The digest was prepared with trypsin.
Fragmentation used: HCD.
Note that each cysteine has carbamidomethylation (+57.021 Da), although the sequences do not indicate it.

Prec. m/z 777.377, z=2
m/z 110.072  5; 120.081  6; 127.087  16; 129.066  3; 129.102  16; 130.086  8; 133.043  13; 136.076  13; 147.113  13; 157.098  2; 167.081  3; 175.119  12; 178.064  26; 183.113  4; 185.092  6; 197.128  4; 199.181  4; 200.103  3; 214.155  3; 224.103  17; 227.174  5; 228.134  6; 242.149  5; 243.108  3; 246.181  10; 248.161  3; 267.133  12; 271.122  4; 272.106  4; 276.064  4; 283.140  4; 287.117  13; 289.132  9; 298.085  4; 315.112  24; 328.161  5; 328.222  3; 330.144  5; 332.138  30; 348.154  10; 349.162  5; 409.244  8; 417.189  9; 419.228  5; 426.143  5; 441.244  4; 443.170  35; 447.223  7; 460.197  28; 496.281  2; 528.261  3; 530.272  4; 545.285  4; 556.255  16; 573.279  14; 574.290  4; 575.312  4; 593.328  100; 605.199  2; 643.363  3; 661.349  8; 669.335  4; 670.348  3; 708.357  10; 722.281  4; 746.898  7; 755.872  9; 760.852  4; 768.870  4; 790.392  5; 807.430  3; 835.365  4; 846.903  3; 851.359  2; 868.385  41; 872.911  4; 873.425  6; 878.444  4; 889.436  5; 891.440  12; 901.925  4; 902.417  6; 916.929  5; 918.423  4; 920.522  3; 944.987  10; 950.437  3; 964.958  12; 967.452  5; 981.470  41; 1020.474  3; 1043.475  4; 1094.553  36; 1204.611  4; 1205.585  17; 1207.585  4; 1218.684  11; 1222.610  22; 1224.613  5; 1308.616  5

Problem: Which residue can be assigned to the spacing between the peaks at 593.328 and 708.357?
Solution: The step is 115.029; aspartate (D) has residue mass 115.027 and matches it.

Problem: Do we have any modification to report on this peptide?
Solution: Yep: carbamylation on the N-terminus.

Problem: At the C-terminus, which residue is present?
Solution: It is lysine (K).

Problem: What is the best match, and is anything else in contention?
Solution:
#1 (carb)-CKQLICDPSYVK (95%)
#2 CK(carb)QLICDPSYVK (5%)
These differ only in where the modification sits.

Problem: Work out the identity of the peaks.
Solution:
593.328: y5+
868.385: y7+
981.470: y8+
1094.553: y9+
443.170: b3-NH3+
332.138: b2+
460.197: b3+
315.112: b2-NH3+
1222.610: y10+
1205.585: y10-NH3+
129.102: y1-H2O+
556.255: b4-NH3+
573.279: b4+
136.076: imm(Y)
147.113: y1+
133.043: imm(C(cam))
246.181: y2+
708.357: y6+
348.154: PSY internal
409.244: y3+
130.086: y1-NH3+
447.223: PSYV internal
185.092: PS internal
330.144: PSY-H2O internal
242.149: QL internal
227.174: LI internal
669.335: b5-NH3+
199.181: LI-CO internal
545.285: a4+
276.064: CD internal
1204.611: y10-H2O+
575.312: y5-H2O+
167.081: PS-H2O internal
214.155: QL-CO internal
157.098: PS-CO internal
851.359: y7-NH3+

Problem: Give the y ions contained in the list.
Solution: y1, y2, y3, y5, y6, y7, y8, y9 and y10.

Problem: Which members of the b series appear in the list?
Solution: b2, b3 and b4.

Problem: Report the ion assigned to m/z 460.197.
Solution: The peak at m/z 460.197 comes from b3+, that is, the first 3 residues (CKQ), charge 1+.